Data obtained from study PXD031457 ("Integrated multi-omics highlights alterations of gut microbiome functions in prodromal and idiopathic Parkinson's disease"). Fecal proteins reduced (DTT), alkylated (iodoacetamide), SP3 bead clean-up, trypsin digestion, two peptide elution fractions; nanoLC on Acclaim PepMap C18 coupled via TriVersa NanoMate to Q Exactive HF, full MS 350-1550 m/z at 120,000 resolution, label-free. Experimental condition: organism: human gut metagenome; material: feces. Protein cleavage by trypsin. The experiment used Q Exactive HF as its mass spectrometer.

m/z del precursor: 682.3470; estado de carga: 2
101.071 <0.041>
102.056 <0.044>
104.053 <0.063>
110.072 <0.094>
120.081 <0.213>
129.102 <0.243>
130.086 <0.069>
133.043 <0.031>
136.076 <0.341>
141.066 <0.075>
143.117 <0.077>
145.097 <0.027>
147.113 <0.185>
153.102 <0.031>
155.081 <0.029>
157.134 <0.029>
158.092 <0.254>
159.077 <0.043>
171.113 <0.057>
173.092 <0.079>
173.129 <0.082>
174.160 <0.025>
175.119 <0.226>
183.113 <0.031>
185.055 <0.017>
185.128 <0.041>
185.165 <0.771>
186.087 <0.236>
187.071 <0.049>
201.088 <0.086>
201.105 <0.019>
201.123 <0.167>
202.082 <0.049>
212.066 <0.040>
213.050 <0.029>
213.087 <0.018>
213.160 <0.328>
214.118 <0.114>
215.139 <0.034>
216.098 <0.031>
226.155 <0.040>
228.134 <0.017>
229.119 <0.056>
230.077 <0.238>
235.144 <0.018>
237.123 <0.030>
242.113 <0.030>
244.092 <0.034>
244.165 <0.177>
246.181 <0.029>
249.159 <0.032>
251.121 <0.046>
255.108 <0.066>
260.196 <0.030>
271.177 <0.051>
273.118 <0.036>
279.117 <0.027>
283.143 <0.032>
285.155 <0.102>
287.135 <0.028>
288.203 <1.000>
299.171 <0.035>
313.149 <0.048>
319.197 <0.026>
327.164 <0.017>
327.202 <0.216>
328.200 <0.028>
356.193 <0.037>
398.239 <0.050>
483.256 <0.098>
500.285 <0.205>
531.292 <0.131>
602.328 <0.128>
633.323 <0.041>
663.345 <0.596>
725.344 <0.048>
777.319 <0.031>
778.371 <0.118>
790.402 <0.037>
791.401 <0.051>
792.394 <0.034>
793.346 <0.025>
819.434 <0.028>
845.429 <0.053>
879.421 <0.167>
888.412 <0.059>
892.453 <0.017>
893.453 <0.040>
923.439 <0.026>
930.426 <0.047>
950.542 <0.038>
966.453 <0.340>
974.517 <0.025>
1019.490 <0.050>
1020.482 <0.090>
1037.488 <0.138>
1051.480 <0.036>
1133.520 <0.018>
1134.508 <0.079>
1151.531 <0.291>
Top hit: LVNASTDYPDLR, confident
Monoisotopic mass: 1362.6779 Da
Error: +1.1 ppm
Intensity explained: 62%
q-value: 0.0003
Precursor neutral mass: 1362.679 Da
Fragment ions:
y1 175.119
y2 288.203
y4 500.285
y5 663.345
y6 778.371
y7 879.421
y8 966.453
y9 1037.488
y10 1151.531
b2 213.160
b3 327.202
b4 398.239
y1-NH3 158.092
y2-NH3 271.177
y4-NH3 483.256
y10-H2O 1133.520
y10-NH3 1134.508
a2 185.165
internal AS-H2O 141.066
internal AS 159.077
internal NA 186.087
internal DL-CO 201.123
internal PD 213.087
internal VN 214.118
internal DL 229.119
internal NAS-H2O 255.108
internal NAS 273.118
internal VNA 285.155
immonium Y 136.076